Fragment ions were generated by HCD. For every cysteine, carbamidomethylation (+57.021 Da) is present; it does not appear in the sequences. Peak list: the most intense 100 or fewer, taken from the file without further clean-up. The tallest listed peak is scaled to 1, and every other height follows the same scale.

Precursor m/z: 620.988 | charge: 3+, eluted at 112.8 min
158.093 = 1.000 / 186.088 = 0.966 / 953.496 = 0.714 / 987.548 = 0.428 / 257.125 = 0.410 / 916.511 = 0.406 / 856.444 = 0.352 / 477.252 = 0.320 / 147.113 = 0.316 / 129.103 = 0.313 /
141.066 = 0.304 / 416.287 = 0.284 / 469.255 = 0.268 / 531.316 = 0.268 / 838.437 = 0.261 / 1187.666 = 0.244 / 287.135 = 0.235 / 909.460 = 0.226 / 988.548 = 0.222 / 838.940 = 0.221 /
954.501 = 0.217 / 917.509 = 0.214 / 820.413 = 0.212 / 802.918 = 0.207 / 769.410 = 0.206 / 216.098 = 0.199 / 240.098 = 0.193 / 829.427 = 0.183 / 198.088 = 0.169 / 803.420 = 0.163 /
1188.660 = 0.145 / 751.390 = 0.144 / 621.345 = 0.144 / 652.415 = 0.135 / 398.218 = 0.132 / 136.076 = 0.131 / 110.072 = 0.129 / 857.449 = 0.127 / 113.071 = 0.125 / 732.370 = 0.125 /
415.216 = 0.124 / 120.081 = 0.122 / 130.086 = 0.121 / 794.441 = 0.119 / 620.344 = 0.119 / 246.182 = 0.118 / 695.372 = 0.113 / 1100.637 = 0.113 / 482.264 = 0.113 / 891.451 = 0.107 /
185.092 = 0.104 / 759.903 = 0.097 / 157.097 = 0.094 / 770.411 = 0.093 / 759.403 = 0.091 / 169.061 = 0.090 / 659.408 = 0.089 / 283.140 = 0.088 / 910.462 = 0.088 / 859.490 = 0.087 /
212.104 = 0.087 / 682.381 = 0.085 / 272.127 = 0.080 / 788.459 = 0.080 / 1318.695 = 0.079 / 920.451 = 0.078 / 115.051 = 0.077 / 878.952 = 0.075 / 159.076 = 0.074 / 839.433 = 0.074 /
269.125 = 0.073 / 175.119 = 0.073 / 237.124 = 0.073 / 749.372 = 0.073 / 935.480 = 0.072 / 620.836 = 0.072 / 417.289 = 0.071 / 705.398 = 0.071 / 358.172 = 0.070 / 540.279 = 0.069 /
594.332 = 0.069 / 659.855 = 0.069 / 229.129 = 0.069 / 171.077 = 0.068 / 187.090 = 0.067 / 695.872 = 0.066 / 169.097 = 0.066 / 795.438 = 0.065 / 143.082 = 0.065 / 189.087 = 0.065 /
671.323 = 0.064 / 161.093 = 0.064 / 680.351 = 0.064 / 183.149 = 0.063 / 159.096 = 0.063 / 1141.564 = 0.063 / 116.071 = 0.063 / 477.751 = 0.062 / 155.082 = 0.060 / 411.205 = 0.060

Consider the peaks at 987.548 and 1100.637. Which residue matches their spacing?
The two peaks differ by 113.089; this matches leucine or isoleucine (L/I), residue mass 113.084.

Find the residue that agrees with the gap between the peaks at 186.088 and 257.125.
Peak-to-peak difference 71.037; matches alanine (A), residue mass 71.037.

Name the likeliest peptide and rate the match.
NAASGAAMSLAGAEKN(deam)GLVK
Reliability: 0.99

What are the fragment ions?
129.103 [y1-H2O], 130.086 [y1-NH3], 141.066 [int. AS-H2O], 143.082 [int. AA], 147.113 [y1], 158.093 [a2], 159.076 [int. AS], 159.096 [a2 M+1], 169.061 [b2-NH3], 186.088 [b2], 187.090 [b2 M+1], 198.088 [int. ASG-H2O], 216.098 [int. ASG], 229.129 [a3], 240.098 [b3-NH3], 246.182 [y2], 257.125 [b3], 287.135 [int. AASG], 416.287 [y4], 417.289 [y4 M+1], 531.316 [y5], 594.332 [y12^2+], 659.408 [y6], 659.855 [y13^2+], 695.372 [y14^2+], 695.872 [y14^2+ M+1], 759.403 [y16^2+], 759.903 [y16^2+ M+1], 788.459 [y7], 802.918 [y17^2+], 803.420 [y17^2+ M+1], 829.427 [y18-H2O^2+], 838.437 [y18^2+], 838.940 [y18^2+ M+1], 859.490 [y8], 916.511 [y9], 917.509 [y9 M+1], 987.548 [y10], 988.548 [y10 M+1], 1100.637 [y11], 1187.666 [y12], 1188.660 [y12 M+1], 1318.695 [y13]